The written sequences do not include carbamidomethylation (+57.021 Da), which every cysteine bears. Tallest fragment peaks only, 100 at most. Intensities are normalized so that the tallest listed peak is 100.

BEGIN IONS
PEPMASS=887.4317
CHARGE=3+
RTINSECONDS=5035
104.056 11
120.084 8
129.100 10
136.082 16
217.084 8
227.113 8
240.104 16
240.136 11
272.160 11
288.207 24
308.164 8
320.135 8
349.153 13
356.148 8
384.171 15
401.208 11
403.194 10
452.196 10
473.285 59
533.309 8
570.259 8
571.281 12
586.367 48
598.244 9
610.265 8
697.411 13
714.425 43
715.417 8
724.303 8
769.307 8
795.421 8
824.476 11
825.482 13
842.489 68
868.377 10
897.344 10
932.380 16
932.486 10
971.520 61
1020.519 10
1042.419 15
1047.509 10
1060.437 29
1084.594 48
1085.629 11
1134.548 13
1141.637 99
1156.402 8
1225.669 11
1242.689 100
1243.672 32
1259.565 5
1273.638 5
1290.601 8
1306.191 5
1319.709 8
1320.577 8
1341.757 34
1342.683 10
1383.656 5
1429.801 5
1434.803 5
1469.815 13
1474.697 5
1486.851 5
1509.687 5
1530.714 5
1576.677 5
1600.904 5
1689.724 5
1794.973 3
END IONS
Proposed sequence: YSSM(ox)LNGYQMQVTGLEQQLGQLR (0.99)
Error: -0.1 ppm; Share of listed intensity explained: 62%; Bonds covered: 15 of 22; Precursor neutral mass: 2659.273 Da
Assigned peaks:
ion	m/z
y2	288.207
y4	473.285
y5	586.367
y6	714.425
y7	842.489
y8	971.520
y9	1084.594
y10	1141.637
y11	1242.689
y12	1341.757
y13	1469.815
b5	598.244
b7	769.307
b8	932.380
b9	1060.437
b14	1576.677
y6-NH3	697.411
y11-NH3	1225.669
b9-H2O	1042.419
a5	570.259
internal-TGL	272.160
internal-GYQ	349.153

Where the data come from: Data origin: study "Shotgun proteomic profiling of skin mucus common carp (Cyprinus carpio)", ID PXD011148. Biological source: Cyprinus carpio. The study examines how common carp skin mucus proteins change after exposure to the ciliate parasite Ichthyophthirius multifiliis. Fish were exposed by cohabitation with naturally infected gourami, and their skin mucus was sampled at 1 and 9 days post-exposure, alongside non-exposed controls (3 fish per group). Conditions of this sample: material: skin mucus; treatment: Ichthyophthirius multifiliis exposure by cohabitation; time: 1 day post-exposure; group: exposed 1 day. The protein sample was treated with trypsin for digestion. The spectra were recorded on TripleTOF 5600.